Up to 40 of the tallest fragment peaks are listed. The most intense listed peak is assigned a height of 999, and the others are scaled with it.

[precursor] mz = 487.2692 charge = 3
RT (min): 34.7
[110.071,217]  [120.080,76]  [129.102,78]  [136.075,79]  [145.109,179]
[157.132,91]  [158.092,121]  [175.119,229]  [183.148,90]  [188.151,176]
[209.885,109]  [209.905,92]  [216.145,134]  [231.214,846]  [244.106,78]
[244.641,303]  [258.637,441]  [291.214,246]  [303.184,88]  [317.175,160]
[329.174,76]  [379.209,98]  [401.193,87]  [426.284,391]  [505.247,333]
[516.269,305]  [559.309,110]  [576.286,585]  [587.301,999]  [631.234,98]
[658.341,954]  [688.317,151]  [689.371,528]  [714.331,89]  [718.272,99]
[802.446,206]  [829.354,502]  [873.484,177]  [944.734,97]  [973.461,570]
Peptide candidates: {"(+144.10)-AYHAALLASGWR": 0.99}
PTMs: an iTRAQ 4-plex tag on the N-terminus
Chemical formula: C65[13C]3H102N19[15N]O16
Bond coverage: 9 of 11
Neutral mass: 1458.786 Da
Order not shown by the fragments: S9-W11
Interpreted peaks:
- 175.119: y1
- 505.247: y4
- 576.286: y5
- 689.371: y6
- 802.446: y7
- 873.484: y8
- 216.145: b1
- 379.209: b2
- 516.269: b3
- 258.637: b3++
- 587.301: b4
- 658.341: b5
- 158.092: y1-NH3
- 401.193: y3-NH3
- 188.151: a1
- 559.309: a4
- 244.106: int GW
- 110.071: H immonium
- 136.075: Y immonium
- 145.109: intact tag

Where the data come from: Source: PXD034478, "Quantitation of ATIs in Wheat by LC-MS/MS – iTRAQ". The study covers Triticum aestivum and Triticum turgidum subsp. durum. Conditions of this sample: material: wholemeal flour (grain); extract: total extractable protein (50% 1-propanol, Tris-HCl, DTT), tryptic peptides; itraq mix: control cultivar (114, 116) and ATI-silenced line (115, 117). The sample was digested using trypsin. Mass spectrometer: Q Exactive HF.